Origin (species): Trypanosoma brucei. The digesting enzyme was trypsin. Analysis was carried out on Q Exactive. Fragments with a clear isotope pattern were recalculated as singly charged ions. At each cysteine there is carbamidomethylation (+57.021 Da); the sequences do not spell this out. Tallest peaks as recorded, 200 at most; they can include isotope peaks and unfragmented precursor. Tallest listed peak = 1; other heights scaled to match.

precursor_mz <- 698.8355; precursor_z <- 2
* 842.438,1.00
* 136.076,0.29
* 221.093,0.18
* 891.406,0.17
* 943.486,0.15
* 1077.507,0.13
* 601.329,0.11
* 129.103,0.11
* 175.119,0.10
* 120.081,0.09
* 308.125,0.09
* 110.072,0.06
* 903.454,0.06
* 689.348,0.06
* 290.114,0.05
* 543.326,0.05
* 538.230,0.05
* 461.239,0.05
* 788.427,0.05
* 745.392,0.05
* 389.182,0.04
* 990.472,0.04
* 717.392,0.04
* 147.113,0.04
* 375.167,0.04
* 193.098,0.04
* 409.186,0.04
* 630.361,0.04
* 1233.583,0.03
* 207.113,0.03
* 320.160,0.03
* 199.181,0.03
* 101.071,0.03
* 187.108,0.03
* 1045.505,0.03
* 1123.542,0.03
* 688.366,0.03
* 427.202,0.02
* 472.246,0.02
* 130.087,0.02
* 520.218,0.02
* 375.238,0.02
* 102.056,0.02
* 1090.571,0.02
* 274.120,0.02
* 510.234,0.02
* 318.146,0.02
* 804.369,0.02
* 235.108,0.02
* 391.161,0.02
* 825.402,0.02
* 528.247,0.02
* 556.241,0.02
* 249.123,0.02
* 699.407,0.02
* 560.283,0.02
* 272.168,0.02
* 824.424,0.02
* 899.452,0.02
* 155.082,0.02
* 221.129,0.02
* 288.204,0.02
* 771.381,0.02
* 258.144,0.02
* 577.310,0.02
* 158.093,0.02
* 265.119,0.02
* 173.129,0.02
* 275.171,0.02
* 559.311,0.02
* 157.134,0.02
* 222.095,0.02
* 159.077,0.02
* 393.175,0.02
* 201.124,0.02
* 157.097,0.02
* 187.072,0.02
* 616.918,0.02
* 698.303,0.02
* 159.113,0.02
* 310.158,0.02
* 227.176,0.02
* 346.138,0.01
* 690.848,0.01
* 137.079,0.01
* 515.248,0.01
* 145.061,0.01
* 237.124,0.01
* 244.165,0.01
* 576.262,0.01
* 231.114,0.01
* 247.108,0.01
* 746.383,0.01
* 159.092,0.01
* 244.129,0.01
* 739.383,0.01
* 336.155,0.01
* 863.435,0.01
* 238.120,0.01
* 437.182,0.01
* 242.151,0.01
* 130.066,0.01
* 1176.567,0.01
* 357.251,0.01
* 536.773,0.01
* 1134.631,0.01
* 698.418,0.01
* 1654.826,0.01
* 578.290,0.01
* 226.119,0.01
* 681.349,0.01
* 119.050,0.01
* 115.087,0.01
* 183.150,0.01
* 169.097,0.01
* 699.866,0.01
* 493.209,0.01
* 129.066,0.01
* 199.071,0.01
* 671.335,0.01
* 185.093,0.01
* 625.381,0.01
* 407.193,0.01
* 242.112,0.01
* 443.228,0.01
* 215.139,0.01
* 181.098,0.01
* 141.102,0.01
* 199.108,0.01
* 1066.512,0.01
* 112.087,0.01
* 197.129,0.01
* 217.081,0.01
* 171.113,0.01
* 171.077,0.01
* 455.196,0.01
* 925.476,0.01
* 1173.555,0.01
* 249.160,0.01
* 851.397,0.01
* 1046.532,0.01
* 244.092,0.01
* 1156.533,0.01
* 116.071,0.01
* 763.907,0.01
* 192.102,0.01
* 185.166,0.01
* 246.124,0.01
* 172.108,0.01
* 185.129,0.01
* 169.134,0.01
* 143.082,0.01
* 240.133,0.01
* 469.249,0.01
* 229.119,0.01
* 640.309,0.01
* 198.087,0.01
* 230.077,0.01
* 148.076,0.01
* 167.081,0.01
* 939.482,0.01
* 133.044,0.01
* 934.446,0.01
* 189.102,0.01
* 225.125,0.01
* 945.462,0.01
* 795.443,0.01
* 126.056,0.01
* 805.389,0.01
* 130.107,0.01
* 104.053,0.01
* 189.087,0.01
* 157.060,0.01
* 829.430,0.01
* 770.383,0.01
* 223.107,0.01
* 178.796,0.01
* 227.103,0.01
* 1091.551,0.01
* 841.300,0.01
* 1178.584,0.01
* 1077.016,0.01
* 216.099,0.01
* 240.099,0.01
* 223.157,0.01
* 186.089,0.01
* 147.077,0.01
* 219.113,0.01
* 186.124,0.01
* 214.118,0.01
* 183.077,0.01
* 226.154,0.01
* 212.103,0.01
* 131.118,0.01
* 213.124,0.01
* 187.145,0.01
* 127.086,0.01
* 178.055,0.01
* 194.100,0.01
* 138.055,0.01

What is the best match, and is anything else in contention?
YGVSVSDLDGEQK
Conf.: secure

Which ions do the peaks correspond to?
mz,ion
136.08,imm Y
221.09,b2
891.41,y8
1077.51,y10
129.10,y1-H2O
689.35,y6
461.24,y4
389.18,b4-H2O
990.47,y9
147.11,y1
193.10,a2
1233.58,y12
320.16,b3
101.07,imm Q
130.09,y1-NH3
102.06,imm E
804.37,y7
258.14,y2-NH3
275.17,y2
222.10,b2 isotope
137.08,imm Y isotope
576.26,y5
244.13,int. GVS
1176.57,y11
226.12,int. GVS-H2O
671.34,y6-H2O
407.19,b4
443.23,y4-H2O
130.11,y1-H2O isotope
194.10,a2 isotope

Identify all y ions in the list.
y1, y2, y4, y5, y6, y7, y8, y9, y10, y11 and y12.

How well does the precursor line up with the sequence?
Theory gives m/z 698.8332; the error is then +3.3 ppm.

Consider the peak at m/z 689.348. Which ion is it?
m/z 689.348 = y6; the last 6 residues (LDGEQK), charge 1+.

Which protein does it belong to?
Uncharacterized protein (Tb08.26N11.420, Q581Y7), residues 231 to 243.